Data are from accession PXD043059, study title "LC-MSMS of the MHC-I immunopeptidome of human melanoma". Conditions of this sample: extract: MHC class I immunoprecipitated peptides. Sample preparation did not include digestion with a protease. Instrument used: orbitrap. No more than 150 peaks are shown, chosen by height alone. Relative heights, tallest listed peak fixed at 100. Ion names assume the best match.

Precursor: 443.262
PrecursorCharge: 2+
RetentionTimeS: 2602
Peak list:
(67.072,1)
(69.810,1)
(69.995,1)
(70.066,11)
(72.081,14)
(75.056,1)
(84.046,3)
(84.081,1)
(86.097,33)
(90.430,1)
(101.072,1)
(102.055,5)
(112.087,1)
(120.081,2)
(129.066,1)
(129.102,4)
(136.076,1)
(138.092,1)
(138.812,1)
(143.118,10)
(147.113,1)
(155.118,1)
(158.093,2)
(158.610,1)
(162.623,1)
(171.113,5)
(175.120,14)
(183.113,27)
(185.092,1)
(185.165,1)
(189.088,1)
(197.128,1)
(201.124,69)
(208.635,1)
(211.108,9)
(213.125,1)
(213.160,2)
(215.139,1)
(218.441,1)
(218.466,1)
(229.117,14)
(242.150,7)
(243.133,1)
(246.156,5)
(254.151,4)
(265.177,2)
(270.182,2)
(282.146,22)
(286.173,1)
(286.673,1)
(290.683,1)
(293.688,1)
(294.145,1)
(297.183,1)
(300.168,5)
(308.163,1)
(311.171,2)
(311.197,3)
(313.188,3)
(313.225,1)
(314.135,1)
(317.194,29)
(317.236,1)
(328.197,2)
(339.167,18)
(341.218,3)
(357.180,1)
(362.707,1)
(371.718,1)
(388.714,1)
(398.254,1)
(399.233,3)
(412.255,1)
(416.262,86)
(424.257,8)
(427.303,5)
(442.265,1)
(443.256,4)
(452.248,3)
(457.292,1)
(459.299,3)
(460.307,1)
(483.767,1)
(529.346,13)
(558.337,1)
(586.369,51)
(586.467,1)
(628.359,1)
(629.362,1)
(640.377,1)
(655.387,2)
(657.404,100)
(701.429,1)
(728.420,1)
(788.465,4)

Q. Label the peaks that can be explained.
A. 657.404 y_7, 416.262 y_4, 201.124 a_2, 586.369 y_6, 86.097 immonium L/I, 317.194 y_3, 282.146 b_3-18, 339.167 b_4-18, 229.117 b_2, 72.081 immonium V, 175.120 y_1, 529.346 y_5, 143.118 int VA-28, 211.108 b_2-18, 242.150 int AGI, 102.055 a_1, 246.156 y_2, 300.168 y_3-17, 171.113 int VA, 399.233 y_4-17, 452.248 b_5-18, 341.218 int VAGI, 84.046 immonium E-18, 270.182 int GIV, 265.177 y_5(2+), 158.093 y_1-17, 213.160 int IV, 129.066 int AG, 185.165 int IV-28, 112.087 immonium R-17, 101.072 int AG-28, 357.180 b_4, 208.635 y_4(2+), 398.254 y_4-18, 293.688 y_6(2+)

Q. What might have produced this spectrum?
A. EVAGIVAAR (0.99)